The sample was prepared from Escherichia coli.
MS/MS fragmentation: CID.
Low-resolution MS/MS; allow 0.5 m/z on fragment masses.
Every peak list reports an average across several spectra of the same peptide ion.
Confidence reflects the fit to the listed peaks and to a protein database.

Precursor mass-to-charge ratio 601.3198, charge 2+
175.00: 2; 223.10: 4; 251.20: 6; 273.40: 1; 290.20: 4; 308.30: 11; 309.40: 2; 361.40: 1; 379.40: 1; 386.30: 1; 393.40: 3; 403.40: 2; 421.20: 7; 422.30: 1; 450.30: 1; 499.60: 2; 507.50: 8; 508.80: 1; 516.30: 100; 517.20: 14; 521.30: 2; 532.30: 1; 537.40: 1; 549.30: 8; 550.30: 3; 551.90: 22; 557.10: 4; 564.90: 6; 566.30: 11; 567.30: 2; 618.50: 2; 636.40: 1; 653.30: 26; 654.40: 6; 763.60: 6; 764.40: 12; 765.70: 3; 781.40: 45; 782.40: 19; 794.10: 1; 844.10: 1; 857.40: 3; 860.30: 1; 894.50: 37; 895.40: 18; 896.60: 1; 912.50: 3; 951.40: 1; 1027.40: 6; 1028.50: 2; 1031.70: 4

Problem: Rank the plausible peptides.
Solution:
1. VAHLQSYIDR - firm

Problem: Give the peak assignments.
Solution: y(8)++ 516.30; y(6) 781.40; y(7) 894.50; y(5) 653.30; y(9)++ 551.90; y(7) isotope 895.40; y(6)-NH3 764.40; b(3) 308.30; y(4) 566.30; b(5) 549.30; b(4) 421.20; b(9) 1027.40; y(5) isotope 654.40; a(4) 393.40; b(5) isotope 550.30; b(8) 912.50; b(9) isotope 1028.50; a(5) 521.30; y(1) 175.00; y(4) isotope 567.30; b(4) isotope 422.30

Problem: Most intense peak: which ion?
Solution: m/z 516.30 is labelled y(8)++, which refers to the last 8 residues (HLQSYIDR), charge 2+.

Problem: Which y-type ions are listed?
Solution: y1, y4, y5, y6, y7, y8 and y9.

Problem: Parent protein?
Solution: Probable ATP-binding protein YheS (yheS, P63389), residues 256 to 265.

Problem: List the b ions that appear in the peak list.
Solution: b3, b4, b5, b8 and b9.